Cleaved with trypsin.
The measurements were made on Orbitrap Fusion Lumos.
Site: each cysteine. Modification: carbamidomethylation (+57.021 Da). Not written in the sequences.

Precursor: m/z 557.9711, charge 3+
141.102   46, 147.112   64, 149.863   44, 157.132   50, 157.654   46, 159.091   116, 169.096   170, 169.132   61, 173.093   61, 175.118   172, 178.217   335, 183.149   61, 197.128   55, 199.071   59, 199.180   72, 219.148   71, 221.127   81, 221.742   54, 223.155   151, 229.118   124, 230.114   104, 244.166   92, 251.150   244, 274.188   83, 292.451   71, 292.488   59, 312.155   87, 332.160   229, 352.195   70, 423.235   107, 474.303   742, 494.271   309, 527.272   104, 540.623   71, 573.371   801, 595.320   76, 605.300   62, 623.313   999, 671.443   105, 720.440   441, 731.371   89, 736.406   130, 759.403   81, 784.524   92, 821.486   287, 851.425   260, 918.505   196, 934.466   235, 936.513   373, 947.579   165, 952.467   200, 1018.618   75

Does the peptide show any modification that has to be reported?
Negative.

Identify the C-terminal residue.
R (arginine).

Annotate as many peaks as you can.
175.118 y1; 274.188 y2; 474.303 y4; 573.371 y5; 720.440 y6; 821.486 y7; 936.513 y8; 251.150 b2; 352.195 b3; 423.235 b4; 494.271 b5; 623.313 b6; 851.425 b8; 952.467 b9; 918.505 y8-H2O; 605.300 b6-H2O; 934.466 b9-H2O; 223.155 a2; 595.320 a6; 173.093 int TA; 229.118 int ID

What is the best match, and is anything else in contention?
HITAAEIDTFVSLVR (confident, 99%)

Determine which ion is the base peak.
m/z 623.313, ion b6, the first 6 residues (HITAAE), charge 1+.